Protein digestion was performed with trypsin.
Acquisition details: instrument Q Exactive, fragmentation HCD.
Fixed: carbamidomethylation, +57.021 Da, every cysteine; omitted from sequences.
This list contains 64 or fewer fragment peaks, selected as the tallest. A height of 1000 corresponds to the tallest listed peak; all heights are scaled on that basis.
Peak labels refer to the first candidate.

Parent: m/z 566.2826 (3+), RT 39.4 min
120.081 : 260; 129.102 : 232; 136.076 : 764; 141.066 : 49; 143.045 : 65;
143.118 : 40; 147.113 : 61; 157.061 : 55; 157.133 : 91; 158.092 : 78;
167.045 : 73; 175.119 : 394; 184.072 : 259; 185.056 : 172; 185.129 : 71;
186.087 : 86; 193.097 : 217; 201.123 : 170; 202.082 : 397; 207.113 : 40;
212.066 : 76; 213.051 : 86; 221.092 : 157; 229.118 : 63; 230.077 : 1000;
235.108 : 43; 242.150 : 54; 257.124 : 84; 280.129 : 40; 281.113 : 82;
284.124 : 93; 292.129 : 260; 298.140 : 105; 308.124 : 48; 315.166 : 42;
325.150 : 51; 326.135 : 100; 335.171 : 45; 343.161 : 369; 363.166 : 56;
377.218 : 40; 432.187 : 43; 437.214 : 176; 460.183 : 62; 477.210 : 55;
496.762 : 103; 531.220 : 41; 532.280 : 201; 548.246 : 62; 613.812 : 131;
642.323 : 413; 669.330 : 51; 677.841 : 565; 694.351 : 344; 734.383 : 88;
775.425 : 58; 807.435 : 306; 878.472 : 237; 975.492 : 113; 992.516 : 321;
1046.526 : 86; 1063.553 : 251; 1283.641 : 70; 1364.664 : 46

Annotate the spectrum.
| m/z | ion |
|---|---|
| 120.081 | imm. F |
| 136.076 | imm. Y |
| 157.133 | internal IA-CO |
| 158.092 | y1-NH3+ |
| 175.119 | y1+ |
| 185.129 | internal IA |
| 186.087 | internal AN |
| 193.097 | internal GY-CO |
| 201.123 | internal DI-CO |
| 202.082 | a2+ |
| 207.113 | internal YA-CO |
| 212.066 | b2-H2O+ |
| 213.051 | b2-NH3+ |
| 221.092 | internal GY |
| 229.118 | internal DI |
| 230.077 | b2+ |
| 235.108 | internal YA |
| 242.150 | internal IAG |
| 257.124 | internal ANA |
| 292.129 | internal AGY |
| 315.166 | a3+ |
| 325.150 | b3-H2O+ |
| 326.135 | b3-NH3+ |
| 343.161 | b3+ |
| 363.166 | internal AGYA |
| 437.214 | y3+ |
| 496.762 | y8++ |
| 532.280 | y9++ |
| 548.246 | y4-H2O+ |
| 613.812 | y10++ |
| 642.323 | y11++ |
| 669.330 | y12-NH3++ |
| 677.841 | y12++ |
| 694.351 | y5+ |
| 734.383 | y13++ |
| 807.435 | y6+ |
| 878.472 | y7+ |
| 975.492 | y8-NH3+ |
| 992.516 | y8+ |
| 1046.526 | y9-NH3+ |
| 1063.553 | y9+ |
| 1283.641 | y11+ |

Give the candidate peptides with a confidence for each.
1) NDIAGYANALKEFDR (99%)

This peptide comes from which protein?
Phosphopentomutase (deoB, A3DD83, Acetivibrio thermocellus), residues 289 to 303.